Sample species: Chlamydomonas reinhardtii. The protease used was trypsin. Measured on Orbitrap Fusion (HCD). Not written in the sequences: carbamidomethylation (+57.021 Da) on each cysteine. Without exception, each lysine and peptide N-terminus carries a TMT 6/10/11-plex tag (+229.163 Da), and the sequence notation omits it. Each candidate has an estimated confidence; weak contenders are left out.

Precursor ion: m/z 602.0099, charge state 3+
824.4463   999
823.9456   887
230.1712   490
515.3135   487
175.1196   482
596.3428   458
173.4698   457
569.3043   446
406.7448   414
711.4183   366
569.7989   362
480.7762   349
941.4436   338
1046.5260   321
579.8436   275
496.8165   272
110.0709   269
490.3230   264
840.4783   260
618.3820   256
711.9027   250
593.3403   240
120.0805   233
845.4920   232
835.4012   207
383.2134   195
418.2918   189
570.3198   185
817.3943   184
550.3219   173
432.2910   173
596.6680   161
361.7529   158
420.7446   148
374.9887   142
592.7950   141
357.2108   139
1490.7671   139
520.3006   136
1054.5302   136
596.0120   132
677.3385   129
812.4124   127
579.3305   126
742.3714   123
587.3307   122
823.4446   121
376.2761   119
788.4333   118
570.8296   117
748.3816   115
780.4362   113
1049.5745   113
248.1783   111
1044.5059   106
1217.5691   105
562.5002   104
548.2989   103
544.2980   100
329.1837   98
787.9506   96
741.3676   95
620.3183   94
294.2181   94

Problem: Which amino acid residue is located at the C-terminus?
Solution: It is arginine (R).

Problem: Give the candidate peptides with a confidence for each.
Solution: KYIEAGATEHAR
Est. probability: 99%

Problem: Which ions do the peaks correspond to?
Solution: 110.07: imm(H), 175.12: y1, 230.17: intact tag, 294.22: b1++, 383.21: y3, 432.29: b3++, 496.82: b4++, 596.01: prec-H2O+++, 596.34: prec-NH3+++, 711.42: b9++, 741.37: y7, 812.41: y8, 941.44: y9, 1054.53: y10, 1217.57: y11

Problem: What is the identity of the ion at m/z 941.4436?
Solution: What appears at m/z 941.4436 is y9, namely the last 9 residues (EAGATEHAR), charge 1+.

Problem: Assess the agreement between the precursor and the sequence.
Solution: The theoretical m/z is 602.0088, which gives an error of +1.9 ppm.

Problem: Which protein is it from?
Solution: H(+)-exporting diphosphatase (CHLRE_09g394436v5, A8J0B0), residues 686 to 697; the same sequence is also encoded elsewhere (other genes: 1).